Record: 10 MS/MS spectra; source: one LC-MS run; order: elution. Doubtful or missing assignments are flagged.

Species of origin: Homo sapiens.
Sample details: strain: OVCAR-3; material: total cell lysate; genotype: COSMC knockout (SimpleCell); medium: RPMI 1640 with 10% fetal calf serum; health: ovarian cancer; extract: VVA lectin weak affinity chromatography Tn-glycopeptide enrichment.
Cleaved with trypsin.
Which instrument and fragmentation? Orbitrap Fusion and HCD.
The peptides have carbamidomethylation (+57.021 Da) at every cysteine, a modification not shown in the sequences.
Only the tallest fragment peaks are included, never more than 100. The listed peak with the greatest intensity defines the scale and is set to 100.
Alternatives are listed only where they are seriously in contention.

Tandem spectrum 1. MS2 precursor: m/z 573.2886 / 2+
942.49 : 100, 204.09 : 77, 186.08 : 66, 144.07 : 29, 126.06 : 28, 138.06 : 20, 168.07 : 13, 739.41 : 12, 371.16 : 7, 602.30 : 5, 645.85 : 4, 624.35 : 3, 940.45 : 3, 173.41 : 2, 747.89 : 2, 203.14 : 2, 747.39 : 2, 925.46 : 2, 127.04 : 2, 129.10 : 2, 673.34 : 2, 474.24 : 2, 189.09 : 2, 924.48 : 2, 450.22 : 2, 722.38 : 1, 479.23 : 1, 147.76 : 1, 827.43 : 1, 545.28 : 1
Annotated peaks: none made
Interpretation: not identified

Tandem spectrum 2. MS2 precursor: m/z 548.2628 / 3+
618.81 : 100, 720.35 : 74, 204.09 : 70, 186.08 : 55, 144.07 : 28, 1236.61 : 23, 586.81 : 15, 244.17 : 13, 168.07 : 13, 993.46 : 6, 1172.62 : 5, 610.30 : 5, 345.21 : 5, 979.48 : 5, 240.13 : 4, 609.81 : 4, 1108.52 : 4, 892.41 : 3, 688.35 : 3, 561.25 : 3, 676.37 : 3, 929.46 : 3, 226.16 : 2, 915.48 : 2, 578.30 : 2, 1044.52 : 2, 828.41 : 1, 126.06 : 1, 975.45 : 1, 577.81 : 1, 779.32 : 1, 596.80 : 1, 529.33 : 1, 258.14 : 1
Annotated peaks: 226.16: y2-H2O | 240.13: b2-H2O | 244.17: y2 | 258.14: b2 | 345.21: y3 | 529.33: y5 | 676.37: y6
Interpretation: KES(hexnac)T(hexnac)DM(ox)AITPK
Probability correct: 0.40
Other contenders: none close

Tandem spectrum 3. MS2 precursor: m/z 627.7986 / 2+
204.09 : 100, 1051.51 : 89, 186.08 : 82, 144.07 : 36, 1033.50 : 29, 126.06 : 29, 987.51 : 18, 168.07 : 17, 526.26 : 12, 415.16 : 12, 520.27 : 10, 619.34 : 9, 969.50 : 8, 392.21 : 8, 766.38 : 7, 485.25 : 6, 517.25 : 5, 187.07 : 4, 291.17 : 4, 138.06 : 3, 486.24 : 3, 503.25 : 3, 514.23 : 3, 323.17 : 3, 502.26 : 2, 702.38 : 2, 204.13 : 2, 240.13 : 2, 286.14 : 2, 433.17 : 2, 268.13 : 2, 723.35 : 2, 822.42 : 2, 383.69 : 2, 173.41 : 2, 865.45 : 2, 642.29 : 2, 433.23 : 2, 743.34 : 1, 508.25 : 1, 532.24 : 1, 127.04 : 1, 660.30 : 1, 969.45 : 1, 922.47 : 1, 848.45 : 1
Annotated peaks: 187.07: b2 | 204.13: y2 | 268.13: b3-H2O | 286.14: b3 | 291.17: y3 | 415.16: b4-H2O | 433.17: b4 | 514.23: b5-H2O | 532.24: b5 | 642.29: b6-H2O | 660.30: b6 | 723.35: y5 | 822.42: y6 | 969.45: y7
Interpretation: EGVM(ox)VQT(hexnac)SGK
Probability correct: 0.45
Other contenders: EGVM(ox)VQTS(hexnac)GK - 0.05

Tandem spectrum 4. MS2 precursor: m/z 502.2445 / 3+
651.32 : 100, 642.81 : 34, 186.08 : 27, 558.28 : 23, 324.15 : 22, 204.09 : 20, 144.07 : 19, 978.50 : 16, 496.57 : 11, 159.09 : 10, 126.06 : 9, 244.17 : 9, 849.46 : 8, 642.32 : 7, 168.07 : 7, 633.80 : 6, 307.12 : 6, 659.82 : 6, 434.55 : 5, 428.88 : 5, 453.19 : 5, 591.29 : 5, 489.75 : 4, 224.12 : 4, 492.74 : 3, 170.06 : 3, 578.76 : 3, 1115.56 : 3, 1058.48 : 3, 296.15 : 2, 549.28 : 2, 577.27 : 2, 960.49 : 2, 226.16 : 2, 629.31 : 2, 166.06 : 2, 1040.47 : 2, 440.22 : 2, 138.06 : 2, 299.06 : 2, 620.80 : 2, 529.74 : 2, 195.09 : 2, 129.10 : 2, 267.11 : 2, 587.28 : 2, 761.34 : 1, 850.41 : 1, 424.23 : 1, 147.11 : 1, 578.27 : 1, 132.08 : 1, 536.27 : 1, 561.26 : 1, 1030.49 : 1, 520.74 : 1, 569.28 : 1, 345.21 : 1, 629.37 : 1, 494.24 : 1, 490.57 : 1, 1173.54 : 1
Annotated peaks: none made
Interpretation: unknown

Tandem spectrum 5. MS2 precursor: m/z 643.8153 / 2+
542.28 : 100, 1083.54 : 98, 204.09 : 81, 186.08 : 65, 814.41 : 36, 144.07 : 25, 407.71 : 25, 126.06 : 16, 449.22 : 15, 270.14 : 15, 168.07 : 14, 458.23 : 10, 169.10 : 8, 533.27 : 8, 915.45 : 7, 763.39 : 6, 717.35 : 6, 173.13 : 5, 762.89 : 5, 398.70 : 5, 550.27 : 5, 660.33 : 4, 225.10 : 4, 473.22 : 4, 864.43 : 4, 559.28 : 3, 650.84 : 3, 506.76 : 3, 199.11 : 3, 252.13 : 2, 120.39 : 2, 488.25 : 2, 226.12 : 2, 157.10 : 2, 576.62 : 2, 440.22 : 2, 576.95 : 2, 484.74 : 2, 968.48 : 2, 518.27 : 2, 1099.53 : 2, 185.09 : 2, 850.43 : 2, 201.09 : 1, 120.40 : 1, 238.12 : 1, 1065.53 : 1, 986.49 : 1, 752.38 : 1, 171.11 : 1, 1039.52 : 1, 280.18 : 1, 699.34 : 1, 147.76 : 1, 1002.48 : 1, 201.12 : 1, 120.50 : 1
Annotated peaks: none made
Interpretation: unknown

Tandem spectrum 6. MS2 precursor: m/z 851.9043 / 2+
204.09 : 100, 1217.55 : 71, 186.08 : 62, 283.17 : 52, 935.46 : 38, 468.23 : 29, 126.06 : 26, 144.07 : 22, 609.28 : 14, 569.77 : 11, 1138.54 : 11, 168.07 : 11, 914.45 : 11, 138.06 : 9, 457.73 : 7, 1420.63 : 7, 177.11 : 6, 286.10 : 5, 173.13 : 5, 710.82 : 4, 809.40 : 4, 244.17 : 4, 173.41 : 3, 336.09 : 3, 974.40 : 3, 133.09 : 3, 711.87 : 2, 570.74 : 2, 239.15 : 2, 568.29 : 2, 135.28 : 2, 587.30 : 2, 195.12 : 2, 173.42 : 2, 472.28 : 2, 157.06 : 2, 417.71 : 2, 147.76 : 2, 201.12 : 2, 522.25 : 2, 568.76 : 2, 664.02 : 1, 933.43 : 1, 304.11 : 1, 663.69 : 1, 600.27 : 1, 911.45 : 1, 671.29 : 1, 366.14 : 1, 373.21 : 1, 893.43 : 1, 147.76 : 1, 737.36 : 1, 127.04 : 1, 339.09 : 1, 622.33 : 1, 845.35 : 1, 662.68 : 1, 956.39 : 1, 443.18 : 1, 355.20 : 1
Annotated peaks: 244.17: y2 | 286.10: internal SSE-H2O | 304.11: internal SSE | 355.20: y3-H2O | 373.21: y3 | 443.18: internal PTED | 457.73: y8++ | 472.28: y4 | 522.25: y9++ | 587.30: y5 | 600.27: y11-H2O++ | 609.28: y11++ | 671.29: internal PTEDVE | 914.45: y8 | 1217.55: y11
Interpretation: EEVKSSEPTEDVEPK
Probability correct: 0.99
Other contenders: none close
Modifications: none; Intensity explained: 22%; Termini: one end was not made by the enzyme

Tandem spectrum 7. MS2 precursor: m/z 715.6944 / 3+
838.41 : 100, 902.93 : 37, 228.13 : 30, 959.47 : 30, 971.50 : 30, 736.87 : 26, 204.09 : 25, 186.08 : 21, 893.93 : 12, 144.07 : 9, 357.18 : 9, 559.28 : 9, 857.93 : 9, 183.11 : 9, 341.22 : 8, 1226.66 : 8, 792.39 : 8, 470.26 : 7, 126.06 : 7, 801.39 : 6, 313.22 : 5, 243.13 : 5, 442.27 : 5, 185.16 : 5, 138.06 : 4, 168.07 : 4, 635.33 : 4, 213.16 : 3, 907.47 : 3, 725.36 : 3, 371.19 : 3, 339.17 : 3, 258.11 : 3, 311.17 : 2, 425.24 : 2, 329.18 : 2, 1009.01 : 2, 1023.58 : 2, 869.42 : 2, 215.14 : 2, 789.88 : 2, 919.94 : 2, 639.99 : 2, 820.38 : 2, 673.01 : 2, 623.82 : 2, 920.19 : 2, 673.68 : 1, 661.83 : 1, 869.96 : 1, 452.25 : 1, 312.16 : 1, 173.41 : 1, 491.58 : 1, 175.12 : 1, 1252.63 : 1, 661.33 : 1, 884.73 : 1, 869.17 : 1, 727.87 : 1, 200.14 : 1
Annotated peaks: 175.12: y1 | 185.16: internal VI-CO | 200.14: a3 | 213.16: internal VI | 215.14: internal IE-CO | 228.13: b3 | 243.13: internal IE | 258.11: internal EQ | 311.17: y3++ | 313.22: a4 | 341.22: b4 | 442.27: a5 | 452.25: b5-H2O | 470.26: b5 | 623.82: y7-H2O++ | 639.99: y13+++ | 661.33: y8++ | 661.83: y8++ iso1 | 673.01: y14+++ | 725.36: y9++ | 789.88: y10++ | 838.41: y11++ | 893.93: y12-H2O++ | 902.93: y12++ | 959.47: y13++ | 1009.01: y14++
Interpretation: GAVIEPEQGT(hexnac)ELPS(hexnac)RR
Probability correct: 0.80
Other contenders: none close

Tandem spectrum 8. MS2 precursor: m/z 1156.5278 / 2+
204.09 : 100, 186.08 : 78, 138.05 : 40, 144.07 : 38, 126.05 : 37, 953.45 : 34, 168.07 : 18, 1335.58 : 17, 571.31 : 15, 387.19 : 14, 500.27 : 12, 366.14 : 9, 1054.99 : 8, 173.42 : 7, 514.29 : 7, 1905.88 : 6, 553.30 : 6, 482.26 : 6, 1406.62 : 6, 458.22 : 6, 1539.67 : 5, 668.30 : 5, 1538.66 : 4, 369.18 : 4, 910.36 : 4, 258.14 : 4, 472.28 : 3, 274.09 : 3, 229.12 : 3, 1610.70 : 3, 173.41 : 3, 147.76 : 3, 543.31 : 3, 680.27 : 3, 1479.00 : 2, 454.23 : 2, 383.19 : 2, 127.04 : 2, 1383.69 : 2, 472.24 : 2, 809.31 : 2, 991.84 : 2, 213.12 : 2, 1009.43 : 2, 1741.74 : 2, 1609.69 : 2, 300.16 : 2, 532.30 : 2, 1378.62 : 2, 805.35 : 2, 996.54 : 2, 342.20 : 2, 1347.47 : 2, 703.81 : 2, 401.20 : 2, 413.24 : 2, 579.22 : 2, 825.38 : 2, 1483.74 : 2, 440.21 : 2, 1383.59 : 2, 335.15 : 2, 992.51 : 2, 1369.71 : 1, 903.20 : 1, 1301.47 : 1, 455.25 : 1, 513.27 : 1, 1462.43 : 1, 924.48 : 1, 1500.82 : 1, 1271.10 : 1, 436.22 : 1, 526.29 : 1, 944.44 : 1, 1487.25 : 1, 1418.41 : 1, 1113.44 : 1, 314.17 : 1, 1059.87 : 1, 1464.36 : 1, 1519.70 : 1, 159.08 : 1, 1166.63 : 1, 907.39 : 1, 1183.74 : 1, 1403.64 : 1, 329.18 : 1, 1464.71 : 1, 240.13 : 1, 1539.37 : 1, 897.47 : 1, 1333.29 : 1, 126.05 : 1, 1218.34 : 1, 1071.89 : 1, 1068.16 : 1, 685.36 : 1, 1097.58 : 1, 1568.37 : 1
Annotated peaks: 159.08: b2 | 240.13: b3-H2O | 258.14: b3 | 335.15: y2 | 369.18: b4-H2O | 387.19: b4 | 472.28: a5 | 482.26: b5-H2O | 500.27: b5 | 543.31: a6 | 553.30: b6-H2O | 571.31: b6 | 579.22: y4 | 680.27: y5 | 809.31: y6 | 1113.44: y7 | 1741.74: y11
Interpretation: SAVEIAPT(hexnac)QVT(hexnac)ETDECR
Probability correct: 0.30
Other contenders: none close

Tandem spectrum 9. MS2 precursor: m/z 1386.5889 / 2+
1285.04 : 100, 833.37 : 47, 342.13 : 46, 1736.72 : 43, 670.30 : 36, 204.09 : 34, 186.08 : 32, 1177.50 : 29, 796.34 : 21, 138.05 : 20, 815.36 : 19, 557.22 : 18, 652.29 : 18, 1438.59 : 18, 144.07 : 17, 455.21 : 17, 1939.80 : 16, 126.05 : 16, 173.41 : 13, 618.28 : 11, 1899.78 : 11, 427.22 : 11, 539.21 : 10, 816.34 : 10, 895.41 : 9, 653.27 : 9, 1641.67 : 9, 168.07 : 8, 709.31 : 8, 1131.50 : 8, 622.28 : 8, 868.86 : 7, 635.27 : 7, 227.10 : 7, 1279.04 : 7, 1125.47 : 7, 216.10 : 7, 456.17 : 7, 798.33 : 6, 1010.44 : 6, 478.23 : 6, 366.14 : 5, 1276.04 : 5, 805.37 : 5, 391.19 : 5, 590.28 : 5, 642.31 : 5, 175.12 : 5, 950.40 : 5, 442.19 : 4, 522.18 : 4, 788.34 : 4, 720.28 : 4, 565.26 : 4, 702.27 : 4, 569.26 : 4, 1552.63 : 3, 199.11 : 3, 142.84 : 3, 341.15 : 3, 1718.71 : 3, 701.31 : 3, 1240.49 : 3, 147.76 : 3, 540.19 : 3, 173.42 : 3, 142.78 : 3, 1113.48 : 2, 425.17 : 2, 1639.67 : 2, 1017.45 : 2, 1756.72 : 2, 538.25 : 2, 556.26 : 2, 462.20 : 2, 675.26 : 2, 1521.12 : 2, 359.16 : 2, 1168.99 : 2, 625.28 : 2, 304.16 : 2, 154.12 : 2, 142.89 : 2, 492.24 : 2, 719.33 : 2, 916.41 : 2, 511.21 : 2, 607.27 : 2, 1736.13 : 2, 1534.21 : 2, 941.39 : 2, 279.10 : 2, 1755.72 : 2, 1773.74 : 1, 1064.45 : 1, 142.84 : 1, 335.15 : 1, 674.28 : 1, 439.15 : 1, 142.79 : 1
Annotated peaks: 175.12: y1 | 216.10: b2 | 304.16: y2 | 341.15: internal NPE | 342.13: internal PED | 391.19: y3 | 425.17: b4-NH3 | 442.19: b4 | 455.21: internal PEDI | 456.17: internal NPED | 462.20: internal YPSN | 478.23: y4 | 539.21: b5-H2O | 540.19: b5-NH3 | 557.22: b5 | 565.26: y5 | 618.28: internal PEDIY | 622.28: y6 | 642.31: a6 | 652.29: b6-H2O | 653.27: b6-NH3 | 670.30: b6 | 709.31: y7 | 796.34: y8 | 805.37: a7 | 815.36: b7-H2O | 816.34: b7-NH3 | 833.37: b7 | 895.41: y9 | 1010.44: y10 | 1017.45: b9 | 1113.48: b10-H2O | 1125.47: y11 | 1131.50: b10 | 1240.49: y12 | 1279.04: y22++ | 1641.67: y14 | 1755.72: y15 | 1756.72: y15 iso1 | 1939.80: y17
Interpretation: TNPEDIYPSNPT(hexnac)DDDVSSGSSSER
Probability correct: 0.90
Other contenders: none close
Modifications: an N-acetylhexosamine on T12; Intensity explained: 46%

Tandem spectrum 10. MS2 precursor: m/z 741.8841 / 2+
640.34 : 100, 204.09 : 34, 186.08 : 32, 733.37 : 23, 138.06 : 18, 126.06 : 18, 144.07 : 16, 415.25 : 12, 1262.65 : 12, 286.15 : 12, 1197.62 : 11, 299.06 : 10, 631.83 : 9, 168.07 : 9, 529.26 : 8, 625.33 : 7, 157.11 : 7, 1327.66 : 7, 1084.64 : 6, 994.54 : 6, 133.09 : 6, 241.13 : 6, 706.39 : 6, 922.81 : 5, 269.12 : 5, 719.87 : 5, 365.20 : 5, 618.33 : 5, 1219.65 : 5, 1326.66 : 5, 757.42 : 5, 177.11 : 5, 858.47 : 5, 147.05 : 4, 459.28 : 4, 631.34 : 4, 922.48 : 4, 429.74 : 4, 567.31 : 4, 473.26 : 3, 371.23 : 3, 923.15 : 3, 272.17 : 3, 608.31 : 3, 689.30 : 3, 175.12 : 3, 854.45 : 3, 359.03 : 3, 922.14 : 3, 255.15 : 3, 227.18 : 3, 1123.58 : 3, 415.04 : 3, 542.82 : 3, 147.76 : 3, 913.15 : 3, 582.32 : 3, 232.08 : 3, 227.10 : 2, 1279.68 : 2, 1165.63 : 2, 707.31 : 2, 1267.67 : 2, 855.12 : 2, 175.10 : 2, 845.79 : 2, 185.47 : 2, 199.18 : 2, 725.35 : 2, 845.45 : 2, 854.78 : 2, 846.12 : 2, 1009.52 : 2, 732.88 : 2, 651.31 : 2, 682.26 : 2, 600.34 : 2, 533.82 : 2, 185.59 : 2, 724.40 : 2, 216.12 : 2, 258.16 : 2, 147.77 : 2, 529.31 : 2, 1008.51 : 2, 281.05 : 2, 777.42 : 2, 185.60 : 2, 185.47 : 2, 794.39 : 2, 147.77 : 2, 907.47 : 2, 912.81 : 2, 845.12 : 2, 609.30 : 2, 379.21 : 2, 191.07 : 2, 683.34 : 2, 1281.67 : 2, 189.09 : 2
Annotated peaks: 157.11: y1-H2O | 175.12: y1 | 255.15: y2-NH3 | 258.16: a2 | 269.12: b2-NH3 | 272.17: y2 | 286.15: b2 | 732.88: prec-H2O++ | 733.37: prec-NH3++ | 794.39: b6 | 907.47: b7 | 1197.62: y8 | 1326.66: y9 | 1327.66: y9 iso1
Interpretation: REPTYFLT(hexnac)PR
Probability correct: 0.40
Other contenders: none close